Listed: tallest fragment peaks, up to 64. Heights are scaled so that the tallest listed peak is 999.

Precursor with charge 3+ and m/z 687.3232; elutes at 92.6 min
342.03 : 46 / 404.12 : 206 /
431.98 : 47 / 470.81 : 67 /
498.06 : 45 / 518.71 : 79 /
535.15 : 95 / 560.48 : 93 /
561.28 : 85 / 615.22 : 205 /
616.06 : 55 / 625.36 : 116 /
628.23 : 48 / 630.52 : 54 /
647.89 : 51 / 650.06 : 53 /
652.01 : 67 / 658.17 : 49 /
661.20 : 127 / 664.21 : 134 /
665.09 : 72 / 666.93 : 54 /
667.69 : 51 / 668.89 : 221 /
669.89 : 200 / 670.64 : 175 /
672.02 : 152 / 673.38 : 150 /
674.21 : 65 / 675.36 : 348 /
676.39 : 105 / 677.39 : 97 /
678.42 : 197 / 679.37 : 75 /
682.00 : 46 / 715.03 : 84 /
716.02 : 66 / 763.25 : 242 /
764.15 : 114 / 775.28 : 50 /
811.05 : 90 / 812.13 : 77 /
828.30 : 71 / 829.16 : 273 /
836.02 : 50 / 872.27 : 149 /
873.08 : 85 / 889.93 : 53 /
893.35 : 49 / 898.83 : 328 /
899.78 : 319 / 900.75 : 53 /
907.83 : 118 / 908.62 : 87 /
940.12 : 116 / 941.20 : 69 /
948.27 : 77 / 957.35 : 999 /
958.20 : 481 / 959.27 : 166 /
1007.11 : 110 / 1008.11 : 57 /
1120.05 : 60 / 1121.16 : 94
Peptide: ATGQEYDELLEEFMSAVK (0.90)
Modified residues: none; Monoisotopic mass: 2058.9456 Da; Precursor neutral mass: 2058.948 Da; Order not fixed by the main ion series: A1-Y6, D7-L9
Annotation: 404.12: y4, 535.15: y5, 560.48: b10++, 625.36: b11++, 650.06: b6, 664.21: y6-H2O, 682.00: y6, 763.25: b13++, 811.05: y7, 829.16: b14++, 872.27: b15++, 898.83: b16-H2O++, 907.83: b16++, 940.12: y8, 941.20: y8 M+1, 957.35: b17++, 1007.11: b9, 1008.11: b9 M+1

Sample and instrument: The digest was prepared with trypsin. Fragmented using CID. The fragment scans are low resolution (about ±0.5 m/z).